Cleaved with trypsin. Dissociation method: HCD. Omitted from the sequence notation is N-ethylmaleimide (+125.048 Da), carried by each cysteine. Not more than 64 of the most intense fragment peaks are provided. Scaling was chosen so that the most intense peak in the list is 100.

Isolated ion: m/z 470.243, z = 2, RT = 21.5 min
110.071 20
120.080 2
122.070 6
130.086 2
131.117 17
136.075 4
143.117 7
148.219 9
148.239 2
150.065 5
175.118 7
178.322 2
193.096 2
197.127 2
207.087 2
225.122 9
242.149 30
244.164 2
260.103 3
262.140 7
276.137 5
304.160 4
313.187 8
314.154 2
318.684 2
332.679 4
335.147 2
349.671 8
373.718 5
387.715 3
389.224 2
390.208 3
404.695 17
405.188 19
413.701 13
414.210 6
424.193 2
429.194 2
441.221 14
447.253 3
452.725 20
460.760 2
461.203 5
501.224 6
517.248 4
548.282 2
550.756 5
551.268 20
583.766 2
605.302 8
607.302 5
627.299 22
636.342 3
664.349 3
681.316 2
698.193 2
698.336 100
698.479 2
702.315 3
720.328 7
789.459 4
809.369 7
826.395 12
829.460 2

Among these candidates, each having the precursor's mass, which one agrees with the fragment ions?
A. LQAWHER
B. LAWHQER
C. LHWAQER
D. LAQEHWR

A, that is, LQAWHER. b and y ion matches: 11 for A, 4 for B, 4 for C and 6 for D.

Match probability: 99%
Interpreted peaks:
- 698.336: y5
- 242.149: b2
- 627.299: y4
- 110.071: H immonium
- 405.188: y6-NH3(2+)
- 404.695: y6-H2O(2+)
- 441.221: y3
- 413.701: y6(2+)
- 826.395: y6
- 225.122: b2-NH3
- 313.187: b3
- 349.671: y5(2+)
- 175.118: y1
- 809.369: y6-NH3
- 304.160: y2
- 681.316: y5-NH3
- 314.154: y4(2+)
- 424.193: y3-NH3